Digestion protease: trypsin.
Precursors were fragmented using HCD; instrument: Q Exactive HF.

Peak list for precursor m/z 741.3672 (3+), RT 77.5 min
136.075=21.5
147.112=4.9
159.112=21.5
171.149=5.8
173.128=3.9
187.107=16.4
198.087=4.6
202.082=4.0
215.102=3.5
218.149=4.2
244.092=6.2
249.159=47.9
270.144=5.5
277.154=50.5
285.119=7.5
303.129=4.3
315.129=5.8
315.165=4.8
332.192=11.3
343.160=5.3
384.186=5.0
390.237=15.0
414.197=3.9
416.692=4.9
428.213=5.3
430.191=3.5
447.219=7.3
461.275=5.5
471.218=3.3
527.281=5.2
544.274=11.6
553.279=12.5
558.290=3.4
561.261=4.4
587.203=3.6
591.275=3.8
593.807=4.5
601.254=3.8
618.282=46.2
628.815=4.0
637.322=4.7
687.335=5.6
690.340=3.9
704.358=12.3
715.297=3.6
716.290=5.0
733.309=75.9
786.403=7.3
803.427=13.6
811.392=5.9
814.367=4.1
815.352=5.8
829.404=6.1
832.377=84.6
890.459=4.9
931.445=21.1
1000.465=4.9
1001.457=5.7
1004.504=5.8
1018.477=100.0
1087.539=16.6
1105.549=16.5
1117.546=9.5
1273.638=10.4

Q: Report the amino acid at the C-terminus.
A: K = lysine.

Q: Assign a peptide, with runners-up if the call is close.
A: {"IYLANEVSNTVSVVDGNDNAK": "99%"}

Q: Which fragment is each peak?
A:
y10	1018.48
y8	832.38
y7	733.31
b2	277.15
a2	249.16
y6	618.28
imm. Y	136.08
internal VS-CO	159.11
y9	931.45
b10-H2O	1087.54
b10	1105.55
internal VS	187.11
b3	390.24
b7	803.43
b6	704.36
y3	332.19
b12-H2O	1273.64
y11	1117.55
internal SNT-H2O	285.12
y4	447.22
b7-NH3	786.40
internal NE	244.09
y8-NH3	815.35
internal ANE	315.13
b9	1004.50
y10-NH3	1001.46
b6-NH3	687.34
b4	461.28
internal NEV	343.16
internal LANE	428.21
y8^2+	416.69
y10-H2O	1000.47
y1	147.11
b8	890.46
y3-NH3	315.17
y5	561.26
internal SNT	303.13
y2	218.15
y8-H2O	814.37
internal SN	202.08
internal ANEV	414.20
y6-NH3	601.25
y7-H2O	715.30
internal VD	215.10
y4-NH3	430.19
b5-NH3	558.29

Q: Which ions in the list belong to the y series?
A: y1, y2, y3, y4, y5, y6, y7, y8, y9, y10 and y11.

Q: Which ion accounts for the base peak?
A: m/z 1018.477: y10, the last 10 residues (SVVDGNDNAK), charge 1+.

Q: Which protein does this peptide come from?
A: 40-residue YVTN family beta-propeller repeat protein (NVIE_012200, A0A060HIV7), residues 68 to 88.